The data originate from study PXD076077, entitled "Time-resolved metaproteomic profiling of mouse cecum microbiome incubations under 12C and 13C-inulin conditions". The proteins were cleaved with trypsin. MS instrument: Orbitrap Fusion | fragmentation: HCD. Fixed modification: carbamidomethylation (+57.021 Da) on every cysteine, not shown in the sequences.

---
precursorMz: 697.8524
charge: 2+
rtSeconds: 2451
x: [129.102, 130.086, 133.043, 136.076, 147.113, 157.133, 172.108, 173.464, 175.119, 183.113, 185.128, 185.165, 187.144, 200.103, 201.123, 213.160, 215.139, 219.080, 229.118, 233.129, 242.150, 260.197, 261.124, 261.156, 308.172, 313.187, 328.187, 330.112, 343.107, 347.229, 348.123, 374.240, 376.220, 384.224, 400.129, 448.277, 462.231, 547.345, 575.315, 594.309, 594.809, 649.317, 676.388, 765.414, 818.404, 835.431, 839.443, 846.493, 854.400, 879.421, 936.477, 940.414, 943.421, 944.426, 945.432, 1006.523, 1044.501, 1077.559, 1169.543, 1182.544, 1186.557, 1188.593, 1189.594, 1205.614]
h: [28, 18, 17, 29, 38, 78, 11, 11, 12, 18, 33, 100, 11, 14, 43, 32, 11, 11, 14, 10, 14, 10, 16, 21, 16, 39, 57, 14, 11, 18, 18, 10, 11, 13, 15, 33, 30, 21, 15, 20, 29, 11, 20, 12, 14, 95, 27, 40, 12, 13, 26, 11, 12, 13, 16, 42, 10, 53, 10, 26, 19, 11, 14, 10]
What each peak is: a2+ at 185.17, y7+ at 835.43, b3+ at 328.19, y1+ at 147.11, b2+ at 213.16, y4+ at 462.23, Y immonium at 136.08, y1-H2O+ at 129.10, y10+ at 1182.54, y8+ at 936.48, y1-NH3+ at 130.09, DMT internal at 348.12, y5+ at 575.32, DMT-H2O internal at 330.11, y7-NH3+ at 818.40
Interpretation: LVDMTPYINNSK (0.99)
Error: -0.6 ppm; Explained intensity: 36%; Bonds covered: 7 of 11; Neutral mass: 1393.690 Da; Order taken from the database: L1-V2, P6-Y7, N9-S11